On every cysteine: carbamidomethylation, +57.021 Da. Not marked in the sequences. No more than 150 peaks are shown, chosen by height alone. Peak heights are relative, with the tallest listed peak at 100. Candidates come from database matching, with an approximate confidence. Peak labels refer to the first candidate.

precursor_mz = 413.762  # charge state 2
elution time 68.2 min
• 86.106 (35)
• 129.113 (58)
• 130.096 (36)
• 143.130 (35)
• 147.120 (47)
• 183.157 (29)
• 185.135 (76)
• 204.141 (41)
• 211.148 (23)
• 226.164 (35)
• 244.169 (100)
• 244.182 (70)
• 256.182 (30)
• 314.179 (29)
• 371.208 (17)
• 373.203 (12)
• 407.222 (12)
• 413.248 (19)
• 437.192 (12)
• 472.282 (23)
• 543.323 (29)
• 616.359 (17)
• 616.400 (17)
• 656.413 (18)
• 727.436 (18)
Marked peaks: y2 +PK 244.169, y4 +LD 472.282, y5 +A 543.323, y7 +AI 727.436
Putative peptide: VAIALDPK
P(correct): 98%
Mods: none; Formula: C38H67N9O11; Calculated mass: 825.4960 Da; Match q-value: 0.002; From protein: Flagellar P-ring protein (flgI, O25028); Residues the ladder does not order: A2-I3, L5-D6, P7-K8

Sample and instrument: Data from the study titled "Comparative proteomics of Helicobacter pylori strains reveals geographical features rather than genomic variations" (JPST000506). Sample conditions: organism: Helicobacter pylori. Digestion protease: trypsin.